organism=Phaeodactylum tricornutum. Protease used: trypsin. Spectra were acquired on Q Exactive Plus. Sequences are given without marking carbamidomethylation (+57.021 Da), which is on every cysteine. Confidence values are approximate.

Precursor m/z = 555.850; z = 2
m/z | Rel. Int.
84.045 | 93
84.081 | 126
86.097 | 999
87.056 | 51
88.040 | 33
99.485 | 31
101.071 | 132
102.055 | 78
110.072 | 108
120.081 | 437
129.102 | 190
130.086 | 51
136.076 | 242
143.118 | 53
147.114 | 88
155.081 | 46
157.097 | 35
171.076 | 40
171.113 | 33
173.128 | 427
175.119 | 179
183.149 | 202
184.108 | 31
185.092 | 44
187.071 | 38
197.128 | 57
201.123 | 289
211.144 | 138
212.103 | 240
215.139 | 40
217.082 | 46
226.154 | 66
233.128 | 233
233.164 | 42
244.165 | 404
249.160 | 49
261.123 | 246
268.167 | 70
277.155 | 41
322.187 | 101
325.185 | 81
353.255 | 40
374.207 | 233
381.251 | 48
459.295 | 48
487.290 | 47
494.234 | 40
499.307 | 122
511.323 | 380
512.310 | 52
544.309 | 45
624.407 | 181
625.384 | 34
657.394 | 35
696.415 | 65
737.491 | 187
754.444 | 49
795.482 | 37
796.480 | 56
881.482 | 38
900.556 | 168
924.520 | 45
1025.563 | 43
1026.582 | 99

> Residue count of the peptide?
Length: 10 residues.

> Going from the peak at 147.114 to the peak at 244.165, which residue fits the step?
It works out to 97.051, which fits proline (P) (residue mass 97.053).

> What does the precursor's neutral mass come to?
Evaluating 2 × (m/z − 1.00728) gives 1109.685 Da.

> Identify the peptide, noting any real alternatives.
LPYILPGLPK
P(correct): 99%
Alternative assignments: none found

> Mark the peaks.
imm. K-NH3 at 84.081, imm. L/I at 86.097, y1-H2O+ at 129.102, y1-NH3+ at 130.086, imm. Y at 136.076, GL-CO internal at 143.118, y1+ at 147.114, PG internal at 155.081, GL internal at 171.113, a2+ at 183.149, b2+ at 211.144, y2-H2O+ at 226.154, PY-CO internal at 233.128, y2+ at 244.165, YI-CO internal at 249.160, PY internal at 261.123, LPG internal at 268.167, YI internal at 277.155, b3+ at 374.207, ILPG internal at 381.251, a4+ at 459.295, b4+ at 487.290, y9++ at 499.307, y5+ at 511.323, y6+ at 624.407, y7+ at 737.491, b7+ at 754.444, y8+ at 900.556

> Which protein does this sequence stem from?
Uncharacterized protein (PHATRDRAFT_47675, B7G4H9), residues 357 to 366.